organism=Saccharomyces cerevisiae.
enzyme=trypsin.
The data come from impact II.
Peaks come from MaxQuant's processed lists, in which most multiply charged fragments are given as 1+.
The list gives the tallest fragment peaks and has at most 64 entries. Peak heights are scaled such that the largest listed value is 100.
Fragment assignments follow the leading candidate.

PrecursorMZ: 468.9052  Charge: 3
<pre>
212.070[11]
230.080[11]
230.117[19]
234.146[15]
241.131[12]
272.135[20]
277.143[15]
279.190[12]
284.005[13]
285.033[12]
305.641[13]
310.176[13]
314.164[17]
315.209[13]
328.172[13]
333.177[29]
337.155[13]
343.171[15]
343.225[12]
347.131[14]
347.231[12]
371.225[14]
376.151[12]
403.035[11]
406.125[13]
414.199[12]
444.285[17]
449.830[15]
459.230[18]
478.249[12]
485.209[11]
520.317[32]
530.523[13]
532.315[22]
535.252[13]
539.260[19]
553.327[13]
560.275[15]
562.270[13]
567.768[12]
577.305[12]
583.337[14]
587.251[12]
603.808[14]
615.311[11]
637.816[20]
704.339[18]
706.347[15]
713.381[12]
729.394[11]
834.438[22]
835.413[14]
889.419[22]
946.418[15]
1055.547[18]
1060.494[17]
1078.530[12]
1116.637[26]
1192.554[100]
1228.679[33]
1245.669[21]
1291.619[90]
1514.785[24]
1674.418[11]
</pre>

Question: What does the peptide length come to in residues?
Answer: 12 residues.

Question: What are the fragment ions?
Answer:
ion	m/z
y3+ +EGK	333.18
y5+ +LM	577.31
y6+ +E	706.35
y7+ +K	834.44
y9++ +NE	539.26
y10+ +D	1192.55
y11+ +V	1291.62
y5-NH3+	560.28
y9-NH3+	1060.49
b3-H2O+	310.18

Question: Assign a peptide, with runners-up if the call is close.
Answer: IVDNEKELMEGK [0.99]

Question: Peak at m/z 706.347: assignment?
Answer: m/z 706.347, ion y6+, the last 6 residues (ELMEGK), charge 1+.

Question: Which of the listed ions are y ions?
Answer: y3, y5, y6, y7, y9, y10 and y11.